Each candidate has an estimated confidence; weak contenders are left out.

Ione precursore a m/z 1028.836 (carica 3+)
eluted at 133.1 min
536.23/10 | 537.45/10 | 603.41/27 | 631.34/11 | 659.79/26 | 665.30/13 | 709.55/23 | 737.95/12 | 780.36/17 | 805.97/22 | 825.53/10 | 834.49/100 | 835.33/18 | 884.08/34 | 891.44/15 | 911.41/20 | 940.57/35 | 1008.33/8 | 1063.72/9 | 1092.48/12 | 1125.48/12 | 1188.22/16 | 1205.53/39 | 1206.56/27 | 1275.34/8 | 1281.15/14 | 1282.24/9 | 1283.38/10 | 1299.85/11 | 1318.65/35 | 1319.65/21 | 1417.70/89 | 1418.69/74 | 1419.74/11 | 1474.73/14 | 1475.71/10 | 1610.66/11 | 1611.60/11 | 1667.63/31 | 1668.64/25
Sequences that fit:
  [TMT6plex]-QIC[Carbamidomethyl]PYGSGIIVGPDDSAVDMDEC[Carbamidomethyl]K[TMT6plex] 90%
Formula: C125[13C]8H212N30[15N]2O45S3
Theoretical neutral mass: 3083.4656 Da
Cleavages seen: 12 of 23
From protein: Fibrillin-1 (FBN1, P35555)
Location: 2109-2132
Observed mass: 3083.486 Da
Annotation: {"y2+ +C[Carbamidomethyl]K[TMT6plex]": 536.23, "y3+ +E": 665.30, "y4+ +D": 780.36, "y5+ +M": 911.41, "y7+ +VD": 1125.48, "y12+": 1610.66, "y12++": 805.97, "y13+ +G": 1667.63, "y13++": 834.49, "y14++ +V": 884.08, "y15++ +I": 940.57, "b3+ +[TMT6plex]-QIC[Carbamidomethyl]": 631.34, "b5+ +PY": 891.44, "b8+ +GSG": 1092.48, "b9+ +I": 1205.53, "b10+ +I": 1318.65, "b10++": 659.79, "b11+ +V": 1417.70, "b11++": 709.55, "b12+ +G": 1474.73, "b12++": 737.95, "b22++": 1275.34, "y6-H2O+": 1008.33, "y13-H2O++": 825.53, "b9++ or a3+": 603.41, "b9+ iso1": 1206.56, "b10+ iso1": 1319.65, "b11+ iso1": 1418.69, "b12+ iso1": 1475.71, "y12+ iso1": 1611.60, "y13+ iso1": 1668.64}

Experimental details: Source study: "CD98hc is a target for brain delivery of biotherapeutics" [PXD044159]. This one is from Homo sapiens. For digestion, trypsin was used. Which instrument and fragmentation? Orbitrap Fusion and CID. Fragments were measured at unit resolution, so match them within 0.5 m/z.